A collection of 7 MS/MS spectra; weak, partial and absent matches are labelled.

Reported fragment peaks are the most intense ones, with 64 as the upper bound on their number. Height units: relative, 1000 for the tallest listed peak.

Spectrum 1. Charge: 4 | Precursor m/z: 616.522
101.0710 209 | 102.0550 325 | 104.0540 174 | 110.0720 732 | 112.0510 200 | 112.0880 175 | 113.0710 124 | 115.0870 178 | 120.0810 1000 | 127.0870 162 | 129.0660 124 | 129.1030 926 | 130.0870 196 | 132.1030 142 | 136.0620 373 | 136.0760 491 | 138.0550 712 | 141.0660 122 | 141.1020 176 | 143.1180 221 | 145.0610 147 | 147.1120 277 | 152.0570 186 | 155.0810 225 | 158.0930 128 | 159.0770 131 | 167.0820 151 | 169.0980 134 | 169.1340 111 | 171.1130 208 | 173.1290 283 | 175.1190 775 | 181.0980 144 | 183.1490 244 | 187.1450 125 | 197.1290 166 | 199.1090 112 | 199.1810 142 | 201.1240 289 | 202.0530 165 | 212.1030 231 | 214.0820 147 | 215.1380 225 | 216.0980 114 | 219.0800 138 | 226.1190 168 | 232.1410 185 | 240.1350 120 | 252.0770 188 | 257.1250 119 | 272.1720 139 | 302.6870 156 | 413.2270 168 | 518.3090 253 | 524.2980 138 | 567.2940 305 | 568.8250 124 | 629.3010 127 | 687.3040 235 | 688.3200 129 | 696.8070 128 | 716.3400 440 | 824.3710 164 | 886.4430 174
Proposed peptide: AM(ox)GSNQAHSGQLT(ph)PTGLSSETHR
Estimated confidence: 65%
Next best: AM(ox)GSNQAHS(ph)GQLTPTGLSSETHR (10%); AM(ox)GS(ph)NQAHSGQLTPTGLSSETHR (10%); AM(ox)GSNQAHSGQLTPT(ph)GLSSETHR (5%)
The fragments leave the site open.
Peaks accounted for for the first candidate:
101.0710 209 "imm(Q)" | 102.0550 325 "imm(E)" | 104.0540 174 "imm(M)" | 110.0720 732 "imm(H)" | 112.0510 200 "none" | 112.0880 175 "imm(R-NH3)" | 113.0710 124 "none" | 115.0870 178 "none" | 120.0810 1000 "none" | 127.0870 162 "none" | 129.0660 124 "none" | 129.1030 926 "none" | 130.0870 196 "none" | 132.1030 142 "none" | 136.0620 373 "none" | 136.0760 491 "none" | 138.0550 712 "none" | 141.0660 122 "none" | 141.1020 176 "none" | 143.1180 221 "none" | 145.0610 147 "none" | 147.1120 277 "none" | 152.0570 186 "none" | 155.0810 225 "b2-CH4SO" | 158.0930 128 "y1-NH3" | 159.0770 131 "none" | 167.0820 151 "none" | 169.0980 134 "none" | 169.1340 111 "none" | 171.1130 208 "none" | 173.1290 283 "none" | 175.1190 775 "y1" | 181.0980 144 "none" | 183.1490 244 "none" | 187.1450 125 "none" | 197.1290 166 "none" | 199.1090 112 "none" | 199.1810 142 "none" | 201.1240 289 "none" | 202.0530 165 "none" | 212.1030 231 "b3-CH4SO" | 214.0820 147 "none" | 215.1380 225 "none" | 216.0980 114 "none" | 219.0800 138 "b2" | 226.1190 168 "none" | 232.1410 185 "none" | 240.1350 120 "none" | 252.0770 188 "none" | 257.1250 119 "none" | 272.1720 139 "none" | 302.6870 156 "none" | 413.2270 168 "y3" | 518.3090 253 "none" | 524.2980 138 "none" | 567.2940 305 "none" | 568.8250 124 "none" | 629.3010 127 "y5" | 687.3040 235 "none" | 688.3200 129 "none" | 696.8070 128 "none" | 716.3400 440 "y6" | 824.3710 164 "none" | 886.4430 174 "y8"

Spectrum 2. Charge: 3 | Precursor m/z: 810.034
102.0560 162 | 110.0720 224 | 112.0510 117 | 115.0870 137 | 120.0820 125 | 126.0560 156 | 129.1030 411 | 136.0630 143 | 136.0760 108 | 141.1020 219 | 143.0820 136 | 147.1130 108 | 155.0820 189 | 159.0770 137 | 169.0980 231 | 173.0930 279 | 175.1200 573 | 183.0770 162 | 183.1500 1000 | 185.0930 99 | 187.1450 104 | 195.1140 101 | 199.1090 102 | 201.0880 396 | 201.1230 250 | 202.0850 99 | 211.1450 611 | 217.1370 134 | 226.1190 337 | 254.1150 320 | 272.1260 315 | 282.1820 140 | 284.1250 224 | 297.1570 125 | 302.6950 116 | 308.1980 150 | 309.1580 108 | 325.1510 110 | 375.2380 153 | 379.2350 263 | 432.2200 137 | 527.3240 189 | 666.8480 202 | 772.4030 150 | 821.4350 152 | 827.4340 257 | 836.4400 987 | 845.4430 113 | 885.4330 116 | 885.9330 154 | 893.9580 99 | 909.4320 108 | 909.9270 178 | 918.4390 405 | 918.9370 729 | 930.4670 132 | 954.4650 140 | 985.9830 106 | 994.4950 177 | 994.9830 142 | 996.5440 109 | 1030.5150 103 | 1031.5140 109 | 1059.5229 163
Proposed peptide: EAAASNDPLETNSTRSS(ph)LESLR
Estimated confidence: 35%
Next best: EAAASNDPLETNSTRS(ph)SLESLR (20%); EAAASNDPLETNS(ph)TRSSLESLR (15%); EAAASNDPLETNST(ph)RSSLESLR (10%); anything else (20%)
The fragments leave the site open.
Peaks accounted for for the first candidate:
102.0560 162 "a1" | 110.0720 224 "none" | 112.0510 117 "none" | 115.0870 137 "none" | 120.0820 125 "none" | 126.0560 156 "none" | 129.1030 411 "none" | 136.0630 143 "none" | 136.0760 108 "none" | 141.1020 219 "none" | 143.0820 136 "none" | 147.1130 108 "none" | 155.0820 189 "none" | 159.0770 137 "none" | 169.0980 231 "none" | 173.0930 279 "a2" | 175.1200 573 "y1" | 183.0770 162 "b2-H2O" | 183.1500 1000 "none" | 185.0930 99 "none" | 187.1450 104 "none" | 195.1140 101 "none" | 199.1090 102 "none" | 201.0880 396 "b2" | 201.1230 250 "none" | 202.0850 99 "none" | 211.1450 611 "none" | 217.1370 134 "none" | 226.1190 337 "none" | 254.1150 320 "b3-H2O" | 272.1260 315 "b3" | 282.1820 140 "none" | 284.1250 224 "none" | 297.1570 125 "none" | 302.6950 116 "none" | 308.1980 150 "none" | 309.1580 108 "none" | 325.1510 110 "b4-H2O" | 375.2380 153 "y3" | 379.2350 263 "none" | 432.2200 137 "STRS internal" | 527.3240 189 "none" | 666.8480 202 "y12-H3PO4²⁺" | 772.4030 150 "none" | 821.4350 152 "none" | 827.4340 257 "none" | 836.4400 987 "y15-H3PO4²⁺" | 845.4430 113 "none" | 885.4330 116 "y15²⁺" | 885.9330 154 "y15²⁺ isotope" | 893.9580 99 "y16-H3PO4²⁺" | 909.4320 108 "none" | 909.9270 178 "none" | 918.4390 405 "none" | 918.9370 729 "none" | 930.4670 132 "none" | 954.4650 140 "none" | 985.9830 106 "none" | 994.4950 177 "y18-H3PO4²⁺" | 994.9830 142 "none" | 996.5440 109 "none" | 1030.5150 103 "none" | 1031.5140 109 "none" | 1059.5229 163 "none"

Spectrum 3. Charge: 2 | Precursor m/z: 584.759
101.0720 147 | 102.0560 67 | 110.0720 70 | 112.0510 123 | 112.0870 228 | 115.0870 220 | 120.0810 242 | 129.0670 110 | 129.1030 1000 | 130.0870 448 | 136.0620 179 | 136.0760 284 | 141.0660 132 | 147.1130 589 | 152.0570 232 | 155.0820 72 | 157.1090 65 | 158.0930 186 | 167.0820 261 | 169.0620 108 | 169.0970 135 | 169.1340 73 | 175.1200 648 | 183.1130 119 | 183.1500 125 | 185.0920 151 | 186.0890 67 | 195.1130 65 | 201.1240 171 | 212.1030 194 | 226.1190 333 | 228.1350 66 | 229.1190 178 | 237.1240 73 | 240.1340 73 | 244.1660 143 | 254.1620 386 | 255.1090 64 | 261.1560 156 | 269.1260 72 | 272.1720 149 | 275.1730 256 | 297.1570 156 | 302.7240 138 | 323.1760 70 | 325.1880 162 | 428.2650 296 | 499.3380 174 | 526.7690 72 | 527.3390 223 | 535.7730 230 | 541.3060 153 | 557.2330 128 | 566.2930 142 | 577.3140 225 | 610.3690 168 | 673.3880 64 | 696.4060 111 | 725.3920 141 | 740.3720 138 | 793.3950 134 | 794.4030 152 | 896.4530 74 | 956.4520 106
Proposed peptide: RPS(ph)IGGMDGAK
Estimated confidence: 90%
Peaks accounted for:
101.0720 147 "none" | 102.0560 67 "none" | 110.0720 70 "none" | 112.0510 123 "none" | 112.0870 228 "imm(R-NH3)" | 115.0870 220 "none" | 120.0810 242 "none" | 129.0670 110 "none" | 129.1030 1000 "y1-H2O" | 130.0870 448 "y1-NH3" | 136.0620 179 "none" | 136.0760 284 "none" | 141.0660 132 "none" | 147.1130 589 "y1" | 152.0570 232 "none" | 155.0820 72 "none" | 157.1090 65 "none" | 158.0930 186 "none" | 167.0820 261 "none" | 169.0620 108 "none" | 169.0970 135 "none" | 169.1340 73 "none" | 175.1200 648 "none" | 183.1130 119 "none" | 183.1500 125 "none" | 185.0920 151 "none" | 186.0890 67 "none" | 195.1130 65 "none" | 201.1240 171 "y2-NH3" | 212.1030 194 "none" | 226.1190 333 "none" | 228.1350 66 "none" | 229.1190 178 "none" | 237.1240 73 "none" | 240.1340 73 "none" | 244.1660 143 "none" | 254.1620 386 "b2" | 255.1090 64 "none" | 261.1560 156 "none" | 269.1260 72 "none" | 272.1720 149 "none" | 275.1730 256 "y3" | 297.1570 156 "none" | 302.7240 138 "none" | 323.1760 70 "none" | 325.1880 162 "none" | 428.2650 296 "none" | 499.3380 174 "none" | 526.7690 72 "none" | 527.3390 223 "none" | 535.7730 230 "parent-H3PO4²⁺" | 541.3060 153 "none" | 557.2330 128 "none" | 566.2930 142 "none" | 577.3140 225 "none" | 610.3690 168 "none" | 673.3880 64 "none" | 696.4060 111 "none" | 725.3920 141 "none" | 740.3720 138 "none" | 793.3950 134 "none" | 794.4030 152 "none" | 896.4530 74 "none" | 956.4520 106 "none"

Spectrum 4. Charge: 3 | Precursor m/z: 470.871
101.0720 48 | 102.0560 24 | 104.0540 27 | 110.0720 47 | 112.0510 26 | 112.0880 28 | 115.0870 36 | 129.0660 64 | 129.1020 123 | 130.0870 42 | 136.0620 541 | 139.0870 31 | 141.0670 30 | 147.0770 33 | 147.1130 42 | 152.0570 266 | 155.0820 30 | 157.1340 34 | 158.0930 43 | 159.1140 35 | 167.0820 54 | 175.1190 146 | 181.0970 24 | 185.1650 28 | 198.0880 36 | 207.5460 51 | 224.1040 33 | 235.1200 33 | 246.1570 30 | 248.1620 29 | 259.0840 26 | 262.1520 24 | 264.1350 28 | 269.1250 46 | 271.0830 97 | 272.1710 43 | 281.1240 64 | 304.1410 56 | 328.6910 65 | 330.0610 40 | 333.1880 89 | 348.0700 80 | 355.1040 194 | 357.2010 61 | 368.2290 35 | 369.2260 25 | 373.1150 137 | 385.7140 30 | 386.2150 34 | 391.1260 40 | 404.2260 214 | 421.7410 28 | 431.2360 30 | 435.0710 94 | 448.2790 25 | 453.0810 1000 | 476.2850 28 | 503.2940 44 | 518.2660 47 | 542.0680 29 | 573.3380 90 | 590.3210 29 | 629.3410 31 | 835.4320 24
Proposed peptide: SSS(ph)PHSSASVASAR
Estimated confidence: 55%
Next best: SS(ph)SPHSSASVASAR (15%); S(ph)SSPHSSASVASAR (10%); anything else (20%)
The fragments leave the site open.
Peaks accounted for for the first candidate:
101.0720 48 "none" | 102.0560 24 "none" | 104.0540 27 "none" | 110.0720 47 "imm(H)" | 112.0510 26 "none" | 112.0880 28 "imm(R-NH3)" | 115.0870 36 "none" | 129.0660 64 "none" | 129.1020 123 "none" | 130.0870 42 "none" | 136.0620 541 "none" | 139.0870 31 "none" | 141.0670 30 "none" | 147.0770 33 "a2" | 147.1130 42 "none" | 152.0570 266 "none" | 155.0820 30 "none" | 157.1340 34 "none" | 158.0930 43 "y1-NH3" | 159.1140 35 "none" | 167.0820 54 "none" | 175.1190 146 "y1" | 181.0970 24 "none" | 185.1650 28 "none" | 198.0880 36 "none" | 207.5460 51 "none" | 224.1040 33 "none" | 235.1200 33 "none" | 246.1570 30 "y2" | 248.1620 29 "none" | 259.0840 26 "none" | 262.1520 24 "none" | 264.1350 28 "none" | 269.1250 46 "none" | 271.0830 97 "none" | 272.1710 43 "none" | 281.1240 64 "none" | 304.1410 56 "none" | 328.6910 65 "none" | 330.0610 40 "none" | 333.1880 89 "y3" | 348.0700 80 "none" | 355.1040 194 "none" | 357.2010 61 "none" | 368.2290 35 "none" | 369.2260 25 "none" | 373.1150 137 "none" | 385.7140 30 "none" | 386.2150 34 "y4-H2O" | 391.1260 40 "none" | 404.2260 214 "y4" | 421.7410 28 "none" | 431.2360 30 "none" | 435.0710 94 "none" | 448.2790 25 "none" | 453.0810 1000 "none" | 476.2850 28 "none" | 503.2940 44 "y5" | 518.2660 47 "none" | 542.0680 29 "none" | 573.3380 90 "none" | 590.3210 29 "y6" | 629.3410 31 "none" | 835.4320 24 "y9"

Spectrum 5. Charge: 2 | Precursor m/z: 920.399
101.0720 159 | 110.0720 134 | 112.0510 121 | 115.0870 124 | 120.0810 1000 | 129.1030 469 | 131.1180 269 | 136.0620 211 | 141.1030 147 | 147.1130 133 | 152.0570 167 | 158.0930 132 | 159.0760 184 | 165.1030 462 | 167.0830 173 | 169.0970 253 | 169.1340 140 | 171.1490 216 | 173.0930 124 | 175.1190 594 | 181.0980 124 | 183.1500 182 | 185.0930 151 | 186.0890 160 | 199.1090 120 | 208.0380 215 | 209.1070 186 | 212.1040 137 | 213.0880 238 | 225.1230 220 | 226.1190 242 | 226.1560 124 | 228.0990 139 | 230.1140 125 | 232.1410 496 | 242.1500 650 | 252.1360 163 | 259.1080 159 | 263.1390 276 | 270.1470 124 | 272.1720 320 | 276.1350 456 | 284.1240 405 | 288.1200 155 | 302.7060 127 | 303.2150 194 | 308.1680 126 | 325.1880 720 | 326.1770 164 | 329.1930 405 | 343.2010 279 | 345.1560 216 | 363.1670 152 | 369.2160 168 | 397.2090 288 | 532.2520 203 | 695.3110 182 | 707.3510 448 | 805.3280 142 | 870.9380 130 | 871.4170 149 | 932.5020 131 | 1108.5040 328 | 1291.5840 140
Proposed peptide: FQSASIS(ph)GSSIYANDGR
Estimated confidence: 50%
Next best: FQSASISGS(ph)SIYANDGR (15%); FQSASISGSS(ph)IYANDGR (15%); FQSAS(ph)ISGSSIYANDGR (10%)
The fragments leave the site open.
Peaks accounted for for the first candidate:
101.0720 159 "imm(Q)" | 110.0720 134 "none" | 112.0510 121 "none" | 115.0870 124 "none" | 120.0810 1000 "imm(F)" | 129.1030 469 "none" | 131.1180 269 "none" | 136.0620 211 "none" | 141.1030 147 "none" | 147.1130 133 "none" | 152.0570 167 "none" | 158.0930 132 "y1-NH3" | 159.0760 184 "none" | 165.1030 462 "none" | 167.0830 173 "none" | 169.0970 253 "none" | 169.1340 140 "none" | 171.1490 216 "none" | 173.0930 124 "none" | 175.1190 594 "y1" | 181.0980 124 "none" | 183.1500 182 "none" | 185.0930 151 "none" | 186.0890 160 "none" | 199.1090 120 "none" | 208.0380 215 "none" | 209.1070 186 "none" | 212.1040 137 "none" | 213.0880 238 "none" | 225.1230 220 "none" | 226.1190 242 "none" | 226.1560 124 "none" | 228.0990 139 "none" | 230.1140 125 "none" | 232.1410 496 "y2" | 242.1500 650 "none" | 252.1360 163 "none" | 259.1080 159 "b2-NH3" | 263.1390 276 "none" | 270.1470 124 "none" | 272.1720 320 "none" | 276.1350 456 "b2" | 284.1240 405 "none" | 288.1200 155 "none" | 302.7060 127 "none" | 303.2150 194 "none" | 308.1680 126 "none" | 325.1880 720 "none" | 326.1770 164 "none" | 329.1930 405 "none" | 343.2010 279 "none" | 345.1560 216 "b3-H2O" | 363.1670 152 "b3" | 369.2160 168 "none" | 397.2090 288 "none" | 532.2520 203 "y5" | 695.3110 182 "y6" | 707.3510 448 "none" | 805.3280 142 "none" | 870.9380 130 "none" | 871.4170 149 "parent-H3PO4²⁺" | 932.5020 131 "none" | 1108.5040 328 "y11-H3PO4" | 1291.5840 140 "none"

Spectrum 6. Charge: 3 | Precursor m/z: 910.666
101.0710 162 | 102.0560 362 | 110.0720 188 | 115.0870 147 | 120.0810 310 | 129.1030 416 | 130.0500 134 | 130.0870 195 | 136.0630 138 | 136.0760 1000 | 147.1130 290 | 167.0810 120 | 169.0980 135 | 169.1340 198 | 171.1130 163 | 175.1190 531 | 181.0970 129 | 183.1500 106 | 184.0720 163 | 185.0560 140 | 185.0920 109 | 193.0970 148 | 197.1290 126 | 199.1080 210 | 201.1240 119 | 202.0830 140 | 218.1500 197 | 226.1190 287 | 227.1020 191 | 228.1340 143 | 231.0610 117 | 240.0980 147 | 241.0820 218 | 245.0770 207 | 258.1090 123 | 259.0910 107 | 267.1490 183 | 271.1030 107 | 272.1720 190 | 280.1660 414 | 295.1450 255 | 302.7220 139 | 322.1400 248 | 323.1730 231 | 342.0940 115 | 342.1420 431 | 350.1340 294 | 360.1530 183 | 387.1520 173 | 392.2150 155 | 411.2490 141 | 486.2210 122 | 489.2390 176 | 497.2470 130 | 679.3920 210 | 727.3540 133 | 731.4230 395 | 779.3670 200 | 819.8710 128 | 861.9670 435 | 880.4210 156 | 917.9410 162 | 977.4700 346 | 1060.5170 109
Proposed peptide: FFVDS(ph)DDEDDEDDEPTSNWSSAK
Estimated confidence: 90%
Peaks accounted for:
101.0710 162 "none" | 102.0560 362 "imm(E)" | 110.0720 188 "none" | 115.0870 147 "none" | 120.0810 310 "imm(F)" | 129.1030 416 "y1-H2O" | 130.0500 134 "none" | 130.0870 195 "y1-NH3" | 136.0630 138 "none" | 136.0760 1000 "none" | 147.1130 290 "y1" | 167.0810 120 "none" | 169.0980 135 "none" | 169.1340 198 "none" | 171.1130 163 "none" | 175.1190 531 "none" | 181.0970 129 "none" | 183.1500 106 "none" | 184.0720 163 "none" | 185.0560 140 "none" | 185.0920 109 "none" | 193.0970 148 "none" | 197.1290 126 "none" | 199.1080 210 "none" | 201.1240 119 "y2-NH3" | 202.0830 140 "none" | 218.1500 197 "y2" | 226.1190 287 "none" | 227.1020 191 "none" | 228.1340 143 "none" | 231.0610 117 "none" | 240.0980 147 "none" | 241.0820 218 "none" | 245.0770 207 "none" | 258.1090 123 "none" | 259.0910 107 "none" | 267.1490 183 "a2" | 271.1030 107 "none" | 272.1720 190 "none" | 280.1660 414 "none" | 295.1450 255 "b2" | 302.7220 139 "none" | 322.1400 248 "none" | 323.1730 231 "none" | 342.0940 115 "none" | 342.1420 431 "none" | 350.1340 294 "none" | 360.1530 183 "none" | 387.1520 173 "none" | 392.2150 155 "y4" | 411.2490 141 "none" | 486.2210 122 "none" | 489.2390 176 "y9²⁺" | 497.2470 130 "none" | 679.3920 210 "none" | 727.3540 133 "none" | 731.4230 395 "none" | 779.3670 200 "y7" | 819.8710 128 "none" | 861.9670 435 "none" | 880.4210 156 "y8" | 917.9410 162 "none" | 977.4700 346 "y9" | 1060.5170 109 "none"

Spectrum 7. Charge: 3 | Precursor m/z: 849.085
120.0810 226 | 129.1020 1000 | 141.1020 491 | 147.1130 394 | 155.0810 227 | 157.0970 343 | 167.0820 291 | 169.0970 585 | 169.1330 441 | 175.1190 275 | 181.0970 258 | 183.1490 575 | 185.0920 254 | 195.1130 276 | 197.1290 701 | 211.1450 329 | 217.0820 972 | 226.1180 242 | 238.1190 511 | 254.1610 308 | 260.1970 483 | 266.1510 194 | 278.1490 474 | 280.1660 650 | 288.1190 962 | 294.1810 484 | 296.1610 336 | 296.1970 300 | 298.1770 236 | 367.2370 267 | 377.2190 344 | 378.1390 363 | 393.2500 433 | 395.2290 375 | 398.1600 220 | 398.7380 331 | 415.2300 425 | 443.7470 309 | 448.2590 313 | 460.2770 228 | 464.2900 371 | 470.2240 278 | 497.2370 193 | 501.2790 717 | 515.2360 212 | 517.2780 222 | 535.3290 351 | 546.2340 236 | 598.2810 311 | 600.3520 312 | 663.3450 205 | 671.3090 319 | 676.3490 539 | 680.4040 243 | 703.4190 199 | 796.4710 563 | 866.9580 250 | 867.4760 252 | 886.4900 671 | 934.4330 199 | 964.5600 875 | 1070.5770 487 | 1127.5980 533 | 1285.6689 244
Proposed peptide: TDAAGVSLPIS(ph)PASAGPSPISEAELK
Estimated confidence: 95%
Peaks accounted for:
120.0810 226 "none" | 129.1020 1000 "y1-H2O" | 141.1020 491 "none" | 147.1130 394 "y1" | 155.0810 227 "none" | 157.0970 343 "none" | 167.0820 291 "none" | 169.0970 585 "none" | 169.1330 441 "none" | 175.1190 275 "none" | 181.0970 258 "none" | 183.1490 575 "none" | 185.0920 254 "none" | 195.1130 276 "none" | 197.1290 701 "none" | 211.1450 329 "none" | 217.0820 972 "b2" | 226.1180 242 "AGP internal" | 238.1190 511 "none" | 254.1610 308 "none" | 260.1970 483 "y2" | 266.1510 194 "none" | 278.1490 474 "none" | 280.1660 650 "SLP-H2O internal" | 288.1190 962 "b3" | 294.1810 484 "none" | 296.1610 336 "none" | 296.1970 300 "none" | 298.1770 236 "SLP internal" | 367.2370 267 "none" | 377.2190 344 "none" | 378.1390 363 "none" | 393.2500 433 "none" | 395.2290 375 "PSPI internal" | 398.1600 220 "none" | 398.7380 331 "none" | 415.2300 425 "none" | 443.7470 309 "y8²⁺" | 448.2590 313 "none" | 460.2770 228 "y4" | 464.2900 371 "none" | 470.2240 278 "none" | 497.2370 193 "b6-H2O" | 501.2790 717 "none" | 515.2360 212 "none" | 517.2780 222 "none" | 535.3290 351 "none" | 546.2340 236 "PIS(ph)PA internal" | 598.2810 311 "none" | 600.3520 312 "none" | 663.3450 205 "none" | 671.3090 319 "none" | 676.3490 539 "y6" | 680.4040 243 "none" | 703.4190 199 "none" | 796.4710 563 "none" | 866.9580 250 "y18-H3PO4²⁺" | 867.4760 252 "none" | 886.4900 671 "y8" | 934.4330 199 "none" | 964.5600 875 "none" | 1070.5770 487 "y10" | 1127.5980 533 "y11" | 1285.6689 244 "y13"

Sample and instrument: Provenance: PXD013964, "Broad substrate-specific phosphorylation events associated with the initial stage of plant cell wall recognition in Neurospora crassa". The origin of the sample is Neurospora crassa. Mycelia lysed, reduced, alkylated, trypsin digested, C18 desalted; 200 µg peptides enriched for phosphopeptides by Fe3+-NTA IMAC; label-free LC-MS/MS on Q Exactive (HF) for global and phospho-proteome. Proteolysis: trypsin.